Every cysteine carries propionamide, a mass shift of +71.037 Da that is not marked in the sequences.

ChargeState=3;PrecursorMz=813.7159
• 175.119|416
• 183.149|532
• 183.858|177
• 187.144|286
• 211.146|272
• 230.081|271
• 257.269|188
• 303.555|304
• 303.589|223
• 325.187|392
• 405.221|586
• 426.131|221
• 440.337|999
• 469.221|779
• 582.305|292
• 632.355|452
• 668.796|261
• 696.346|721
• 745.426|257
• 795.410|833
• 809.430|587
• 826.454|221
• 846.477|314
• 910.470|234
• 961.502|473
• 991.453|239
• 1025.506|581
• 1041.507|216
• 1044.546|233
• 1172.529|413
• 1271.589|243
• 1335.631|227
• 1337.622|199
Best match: YDPINSMLGIYM(+15.99)DTLNIFM(+15.99)R
Est. probability: 0.99
Modified residues: oxidation on M12 and oxidation on M19 | Elemental formula: C108H167N25O33S3 | Theoretical neutral mass: 2438.1320 Da | Mass error: -2.5 ppm | Cleavages seen: 9 of 19 | Species: Bos taurus | Residues whose order the peaks leave open: Y1-G9, I10-Y11, F18-M19
Peak annotations:
175.119  y1+
183.149  PI-CO internal
211.146  PI internal
325.187  PIN internal
405.221  y6++
426.131  YM(+15.99)D internal
469.221  y3+
582.305  y4+
696.346  y5+
809.430  y6+
846.477  y7-CH4SO+
910.470  y7+
961.502  y8-CH4SO+
991.453  b9+
1025.506  y8+
1172.529  y9+

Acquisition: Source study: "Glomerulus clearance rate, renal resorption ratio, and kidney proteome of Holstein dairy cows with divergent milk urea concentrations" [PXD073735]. This sample is of Bos taurus origin. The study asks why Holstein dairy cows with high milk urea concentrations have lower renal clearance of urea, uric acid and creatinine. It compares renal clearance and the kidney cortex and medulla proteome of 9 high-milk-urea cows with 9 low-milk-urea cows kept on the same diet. Conditions of this sample: strain: German Holstein; material: kidney cortex and medulla; medium: total mixed ration, 15% crude protein. Proteins were digested with trypsin. Instrument used: Q Exactive HF.